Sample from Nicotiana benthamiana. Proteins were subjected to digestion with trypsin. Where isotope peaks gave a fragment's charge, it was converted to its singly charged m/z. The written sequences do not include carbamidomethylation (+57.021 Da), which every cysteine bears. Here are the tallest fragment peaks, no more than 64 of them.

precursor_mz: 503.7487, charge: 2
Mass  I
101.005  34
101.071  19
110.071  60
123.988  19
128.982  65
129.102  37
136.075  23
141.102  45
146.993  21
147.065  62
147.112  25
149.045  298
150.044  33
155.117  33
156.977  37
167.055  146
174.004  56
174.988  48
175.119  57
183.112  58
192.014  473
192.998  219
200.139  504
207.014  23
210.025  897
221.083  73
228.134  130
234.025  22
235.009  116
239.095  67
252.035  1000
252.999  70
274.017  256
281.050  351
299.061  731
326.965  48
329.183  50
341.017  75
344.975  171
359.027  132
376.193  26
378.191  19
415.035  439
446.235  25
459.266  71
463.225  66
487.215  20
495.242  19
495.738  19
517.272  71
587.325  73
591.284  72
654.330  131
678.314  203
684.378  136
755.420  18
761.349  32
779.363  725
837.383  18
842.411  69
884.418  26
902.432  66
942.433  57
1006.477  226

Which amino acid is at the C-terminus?
R, that is, arginine.

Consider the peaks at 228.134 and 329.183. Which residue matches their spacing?
Gap: 101.049 | Match: threonine (T) | Residue mass: 101.048

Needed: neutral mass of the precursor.
1005.483 Da, from (m/z − 1.00728) × 2.

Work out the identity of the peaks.
175.119 [y(1) +R], 376.193 [y(4) +SGG], 463.225 [y(5) +S], 591.284 [y(6) +Q], 678.314 [y(7) +S], 779.363 [y(8) +T], 228.134 [b(2) +NI], 329.183 [b(3) +T], 761.349 [y(8)-H2O], 200.139 [a(2)], 101.071 [imm Q]

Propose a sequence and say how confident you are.
NITSQSSGGR
Reliability: firm, 99%
Runners-up: none

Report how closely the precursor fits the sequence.
The theoretical m/z is 503.7492, which gives an error of -1.1 ppm.

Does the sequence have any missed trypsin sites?
No missed cleavages.